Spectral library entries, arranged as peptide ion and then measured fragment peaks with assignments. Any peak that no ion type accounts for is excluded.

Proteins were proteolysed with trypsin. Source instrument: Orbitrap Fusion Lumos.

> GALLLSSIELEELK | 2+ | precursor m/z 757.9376
[129.067, 3] "b2"
[129.102, 3] "y1-H2O"
[147.113, 7] "y1"
[199.180, 15] "internal LL-CO"
[201.123, 3] "internal LS"
[214.155, 5] "a3"
[227.175, 12] "internal LL"
[242.149, 100] "b3"
[243.133, 4] "internal IE"
[259.092, 5] "internal EE"
[260.196, 9] "y2"
[327.239, 23] "a4"
[330.165, 4] "internal SIE"
[354.165, 3] "internal ELE-H2O"
[355.233, 39] "b4"
[371.229, 10] "y3-H2O"
[372.176, 12] "internal ELE"
[389.240, 11] "y3"
[417.198, 8] "internal SSIE"
[440.322, 9] "a5"
[443.251, 4] "internal SIEL"
[468.315, 5] "b5"
[485.260, 5] "internal IELE"
[500.273, 5] "y4-H2O"
[501.217, 4] "internal ELEE"
[518.282, 17] "y4"
[631.365, 19] "y5"
[742.392, 3] "y6-H2O"
[760.405, 23] "y6"
[873.492, 15] "y7"
[960.522, 30] "y8"
[1029.541, 5] "y9-H2O"
[1047.554, 97] "y9"
[1142.627, 7] "y10-H2O"
[1160.638, 66] "y10"
[1273.724, 16] "y11"
ID confidence: 99%

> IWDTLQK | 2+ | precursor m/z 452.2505
[101.071, 7] "imm. Q"
[129.102, 13] "y1-H2O"
[130.086, 6] "y1-NH3"
[147.112, 12] "y1"
[159.091, 32] "imm. W"
[187.143, 4] "internal TL-CO"
[189.086, 3] "internal DT-CO"
[199.071, 3] "internal DT-H2O"
[215.138, 6] "internal TL"
[217.081, 8] "internal DT"
[242.149, 15] "internal LQ"
[257.160, 20] "y2-H2O"
[258.144, 37] "y2-NH3"
[272.175, 41] "a2"
[275.171, 34] "y2"
[300.170, 11] "b2"
[302.113, 10] "internal WD"
[312.154, 25] "internal DTL-H2O"
[330.165, 7] "internal DTL"
[343.198, 5] "internal TLQ"
[385.150, 8] "internal WDT-H2O"
[388.254, 20] "y3"
[403.160, 23] "internal WDT"
[415.197, 4] "b3"
[458.222, 7] "internal DTLQ"
[472.279, 4] "y4-NH3"
[488.251, 3] "a4"
[489.303, 37] "y4"
[498.231, 10] "b4-H2O"
[516.245, 9] "b4"
[586.320, 6] "y5-H2O"
[587.306, 7] "y5-NH3"
[604.329, 93] "y5"
[772.399, 5] "y6-H2O"
[773.384, 21] "y6-NH3"
[790.407, 100] "y6"
ID confidence: 99%

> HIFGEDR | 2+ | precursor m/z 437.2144
[110.071, 76] "imm. H"
[112.087, 2] "imm. R-NH3"
[120.081, 3] "imm. F"
[158.092, 5] "y1-NH3"
[175.119, 28] "y1"
[205.097, 2] "internal FG"
[223.155, 84] "a2"
[233.165, 1] "internal IF-CO"
[251.150, 25] "b2"
[261.159, 1] "internal IF"
[273.119, 6] "y2-NH3"
[290.145, 20] "y2"
[302.098, 2] "internal GED"
[334.138, 2] "internal FGE"
[380.207, 7] "b3-H2O"
[398.220, 1] "b3"
[419.188, 1] "y3"
[449.163, 2] "internal FGED"
[459.184, 5] "y4-NH3"
[476.210, 11] "y4"
[584.281, 1] "b5"
[605.267, 1] "y5-H2O"
[606.251, 8] "y5-NH3"
[623.277, 100] "y5"
[719.332, 1] "y6-NH3"
[736.361, 47] "y6"
[873.414, 10] "parent"
ID confidence: 99%